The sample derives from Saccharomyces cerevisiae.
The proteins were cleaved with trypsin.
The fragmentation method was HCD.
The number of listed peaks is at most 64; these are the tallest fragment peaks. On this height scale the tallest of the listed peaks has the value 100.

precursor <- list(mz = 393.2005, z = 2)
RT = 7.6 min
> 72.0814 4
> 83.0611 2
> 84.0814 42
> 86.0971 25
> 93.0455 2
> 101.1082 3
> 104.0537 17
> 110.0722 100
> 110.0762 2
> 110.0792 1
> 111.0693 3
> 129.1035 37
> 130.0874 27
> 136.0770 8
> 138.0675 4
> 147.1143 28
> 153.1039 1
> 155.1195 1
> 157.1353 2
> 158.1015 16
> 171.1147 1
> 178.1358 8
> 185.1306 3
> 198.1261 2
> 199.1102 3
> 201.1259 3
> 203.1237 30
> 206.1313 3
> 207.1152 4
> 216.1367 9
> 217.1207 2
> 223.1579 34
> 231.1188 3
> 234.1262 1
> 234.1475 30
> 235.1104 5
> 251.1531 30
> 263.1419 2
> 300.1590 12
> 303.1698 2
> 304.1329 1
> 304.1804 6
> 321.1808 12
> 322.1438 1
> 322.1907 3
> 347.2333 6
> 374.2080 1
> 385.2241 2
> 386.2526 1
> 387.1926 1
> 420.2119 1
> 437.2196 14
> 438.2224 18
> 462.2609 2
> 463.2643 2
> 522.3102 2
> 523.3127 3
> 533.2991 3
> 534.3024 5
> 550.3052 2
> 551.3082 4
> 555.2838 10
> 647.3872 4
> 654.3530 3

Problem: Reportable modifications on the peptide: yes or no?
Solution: Negative.

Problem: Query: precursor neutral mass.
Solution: Applying (m/z − 1.00728) × 2 yields 784.386 Da.

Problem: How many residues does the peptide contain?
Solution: The peptide has 7 residues.

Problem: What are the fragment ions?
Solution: 72.08 = Imm-V | 84.08 = Imm-K-NH3 | 101.11 = Imm-K | 104.05 = Imm-M | 129.10 = y1-H2O | 130.09 = y1-NH3 | 136.08 = Imm-Y | 147.11 = y1 | 203.12 = a2 | 216.14 = y2-H2O | 217.12 = y2-NH3 | 231.12 = b2 | 234.15 = y2 | 303.17 = y3-H2O | 304.13 = YAS-H2O internal | 321.18 = y3 | 322.14 = YAS internal | 374.21 = y4-H2O | 555.28 = y5 | 654.35 = y6

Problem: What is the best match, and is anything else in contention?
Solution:
1) MVYASSK (0.98)